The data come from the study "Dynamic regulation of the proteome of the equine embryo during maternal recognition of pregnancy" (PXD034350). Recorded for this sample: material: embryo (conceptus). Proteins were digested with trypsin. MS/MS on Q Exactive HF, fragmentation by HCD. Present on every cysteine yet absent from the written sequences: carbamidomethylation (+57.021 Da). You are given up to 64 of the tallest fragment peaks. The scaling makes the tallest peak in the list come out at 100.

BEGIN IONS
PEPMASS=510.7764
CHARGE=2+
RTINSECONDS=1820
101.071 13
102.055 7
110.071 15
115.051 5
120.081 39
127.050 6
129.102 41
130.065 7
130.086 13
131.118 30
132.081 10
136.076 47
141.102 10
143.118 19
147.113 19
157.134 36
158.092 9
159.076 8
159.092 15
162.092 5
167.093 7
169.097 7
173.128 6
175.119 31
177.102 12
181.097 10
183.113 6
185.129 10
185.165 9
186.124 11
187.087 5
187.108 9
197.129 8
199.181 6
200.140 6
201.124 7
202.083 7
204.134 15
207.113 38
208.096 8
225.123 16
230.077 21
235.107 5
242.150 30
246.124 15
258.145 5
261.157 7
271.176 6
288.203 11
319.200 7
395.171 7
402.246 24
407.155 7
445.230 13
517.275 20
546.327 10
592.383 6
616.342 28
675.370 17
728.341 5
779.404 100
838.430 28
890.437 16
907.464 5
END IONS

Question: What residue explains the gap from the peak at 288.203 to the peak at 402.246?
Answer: The difference is 114.043, which corresponds to asparagine (N), residue mass 114.043.

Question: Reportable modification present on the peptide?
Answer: No, none.

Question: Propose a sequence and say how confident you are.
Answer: LQYVDNIR (99%)

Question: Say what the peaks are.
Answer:
y6 779.40
imm Y 136.08
y1 175.12
b2 242.15
y5 616.34
y3 402.25
y4 517.28
b2-NH3 225.12
y7-NH3 890.44
y7-H2O++ 445.23
imm Q 101.07
y2 288.20
y1-NH3 158.09
y2-NH3 271.18
y7 907.46

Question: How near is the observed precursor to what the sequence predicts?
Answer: Theory gives m/z 510.7773; the error is then -1.7 ppm.

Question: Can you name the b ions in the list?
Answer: b2.

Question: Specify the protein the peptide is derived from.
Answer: Urocanate hydratase (UROC1, A0A3Q2IBY9), residues 508 to 515.

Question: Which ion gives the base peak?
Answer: The peak at m/z 779.404 comes from y6, that is, the last 6 residues (YVDNIR), charge 1+.